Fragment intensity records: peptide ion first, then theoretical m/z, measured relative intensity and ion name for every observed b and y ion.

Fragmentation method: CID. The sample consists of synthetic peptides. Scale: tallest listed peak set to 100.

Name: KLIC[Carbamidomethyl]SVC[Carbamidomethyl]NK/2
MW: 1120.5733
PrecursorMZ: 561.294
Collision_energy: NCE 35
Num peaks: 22
242.186 9 b2
258.154 1 b4²⁺
261.156 8 y2
301.670 1 b5²⁺
304.147 1 y5²⁺
355.270 16 b3
384.162 2 y6²⁺
421.186 18 y3
431.220 1 b7²⁺
440.704 3 y7²⁺
488.241 2 b8²⁺
497.246 6 y8²⁺
515.301 18 b4
520.255 8 y4
602.333 4 b5
607.287 29 y5
701.401 20 b6
767.317 80 y6
861.432 18 b7
880.402 100 y7
975.475 14 b8
993.486 87 y8

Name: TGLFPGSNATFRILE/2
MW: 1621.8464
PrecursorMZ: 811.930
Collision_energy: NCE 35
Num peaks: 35
261.145 5 y2
272.160 10 b3
374.229 6 y3
419.229 19 b4
425.245 1 y7²⁺
482.267 1 y8²⁺
516.282 3 b5
525.783 1 y9²⁺
530.330 9 y4
554.293 2 y10²⁺
573.303 2 b6
602.820 79 y11²⁺
625.320 6 b12²⁺
660.335 2 b7
676.354 46 y12²⁺
677.398 18 y5
681.862 20 b13²⁺
732.896 3 y13²⁺
738.404 69 b14²⁺
761.407 4 y14²⁺
774.378 6 b8
778.446 9 y6
845.415 3 b9
849.483 7 y7
946.463 4 b10
963.526 6 y8
1050.558 3 y9
1093.531 5 b11
1107.579 7 y10
1204.632 100 y11
1249.632 6 b12
1351.700 4 y12
1362.716 6 b13
1464.785 1 y13
1475.801 1 b14

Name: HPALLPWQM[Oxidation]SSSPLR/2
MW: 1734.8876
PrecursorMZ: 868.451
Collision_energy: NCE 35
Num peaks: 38
288.203 17 y2
306.156 1 b3
385.256 6 y3
408.232 1 b7²⁺
419.240 8 b4
461.227 1 y8²⁺
472.261 3 b8²⁺
472.288 3 y4
532.324 49 b5
545.779 1 b9²⁺
554.266 1 y9²⁺
559.320 1 y5
589.295 3 b10²⁺
602.793 29 y10²⁺
629.377 3 b6
646.352 4 y6
659.335 2 y11²⁺
676.327 2 b12²⁺
715.877 5 y12²⁺
724.853 1 b13²⁺
751.395 14 y13²⁺
781.395 3 b14²⁺
793.387 7 y7
799.922 86 y14²⁺
815.456 10 b7
921.446 3 y8
943.515 4 b8
1090.550 1 b9
1107.525 4 y9
1177.582 2 b10
1204.578 100 y10
1264.614 2 b11
1317.662 10 y11
1351.646 2 b12
1430.746 21 y12
1501.783 58 y13
1561.783 1 b14
1598.836 3 y14

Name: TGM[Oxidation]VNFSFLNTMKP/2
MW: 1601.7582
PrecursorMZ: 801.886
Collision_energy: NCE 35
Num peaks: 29
244.166 8 y2
306.112 8 b3
375.206 9 y3
405.180 10 b4
425.728 1 y7²⁺
469.244 4 y8²⁺
476.254 24 y4
519.223 13 b5
542.778 5 y9²⁺
590.297 43 y5
649.334 38 y11²⁺
666.292 40 b6
703.381 28 y6
722.852 22 y12²⁺
744.355 53 b13²⁺
751.363 53 y13²⁺
753.324 42 b7
850.449 20 y7
900.392 25 b8
937.481 50 y8
1013.476 39 b9
1084.550 32 y9
1127.519 23 b10
1198.593 47 y10
1228.567 17 b11
1297.661 20 y11
1359.607 100 b12
1444.696 1 y12
1487.702 9 b13